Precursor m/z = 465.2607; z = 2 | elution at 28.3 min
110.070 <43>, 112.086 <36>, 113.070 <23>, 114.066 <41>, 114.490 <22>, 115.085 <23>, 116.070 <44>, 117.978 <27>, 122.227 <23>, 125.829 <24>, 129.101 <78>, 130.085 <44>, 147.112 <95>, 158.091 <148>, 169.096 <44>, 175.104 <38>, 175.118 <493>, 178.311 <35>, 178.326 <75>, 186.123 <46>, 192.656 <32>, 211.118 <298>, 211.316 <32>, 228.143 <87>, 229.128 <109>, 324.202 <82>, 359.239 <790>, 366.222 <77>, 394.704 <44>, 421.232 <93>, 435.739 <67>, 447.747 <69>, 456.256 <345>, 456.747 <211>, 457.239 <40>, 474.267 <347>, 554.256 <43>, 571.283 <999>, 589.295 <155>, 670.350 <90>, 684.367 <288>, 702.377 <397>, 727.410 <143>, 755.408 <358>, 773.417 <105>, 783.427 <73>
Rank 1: ARLDDLAR 99%
Precursor error: -2.3 ppm
Matched intensity: 81%
Neutral mass: 928.507 Da
Order not fixed by the main ion series: A1-R2
Assigned peaks:
- 112.086: immonium R-NH3
- 158.091: y1-NH3
- 175.118: y1
- 211.118: b2-NH3
- 228.143: b2
- 229.128: y2-NH3
- 324.202: b3-NH3
- 359.239: y3
- 421.232: y7-NH3++
- 456.256: b4
- 456.747: precursor-NH3++
- 457.239: y4-NH3
- 474.267: y4
- 554.256: b5-NH3
- 571.283: b5
- 589.295: y5
- 684.367: b6
- 702.377: y6
- 727.410: a7
- 755.408: b7

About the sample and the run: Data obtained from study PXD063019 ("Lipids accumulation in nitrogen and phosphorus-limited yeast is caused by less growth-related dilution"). Species listed for the study: Yarrowia lipolytica and Rhodotorula toruloides. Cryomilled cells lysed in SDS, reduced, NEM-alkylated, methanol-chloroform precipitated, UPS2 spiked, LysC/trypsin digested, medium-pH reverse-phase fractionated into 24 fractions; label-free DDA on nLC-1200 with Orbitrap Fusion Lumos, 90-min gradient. Sample details: strain: IFO0880; material: cells; method: label-free data-dependent acquisition, Orbitrap Fusion Lumos. The proteins underwent trypsin digestion. For these spectra the fragmentation method was HCD.